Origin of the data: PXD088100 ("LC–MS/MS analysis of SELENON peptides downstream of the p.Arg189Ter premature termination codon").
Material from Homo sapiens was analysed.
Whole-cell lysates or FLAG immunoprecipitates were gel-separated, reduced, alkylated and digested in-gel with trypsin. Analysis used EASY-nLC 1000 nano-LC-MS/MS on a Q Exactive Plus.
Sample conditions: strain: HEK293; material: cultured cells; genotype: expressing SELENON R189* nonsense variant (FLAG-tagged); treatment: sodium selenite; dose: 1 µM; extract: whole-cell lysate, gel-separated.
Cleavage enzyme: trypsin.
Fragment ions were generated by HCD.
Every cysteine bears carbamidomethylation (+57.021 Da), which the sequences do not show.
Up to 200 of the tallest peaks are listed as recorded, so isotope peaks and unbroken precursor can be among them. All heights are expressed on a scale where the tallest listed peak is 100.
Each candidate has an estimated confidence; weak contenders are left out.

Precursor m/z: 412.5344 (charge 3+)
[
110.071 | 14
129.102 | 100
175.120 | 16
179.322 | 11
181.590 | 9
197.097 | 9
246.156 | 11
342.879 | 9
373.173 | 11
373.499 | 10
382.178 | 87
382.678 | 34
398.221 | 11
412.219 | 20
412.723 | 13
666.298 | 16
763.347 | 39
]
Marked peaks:
382.178: y7^2+
763.347: y7
382.678: y7^2+ isotope
175.120: y1
373.173: y7-H2O^2+
Proposed peptide: KTNESDSDALR [about even]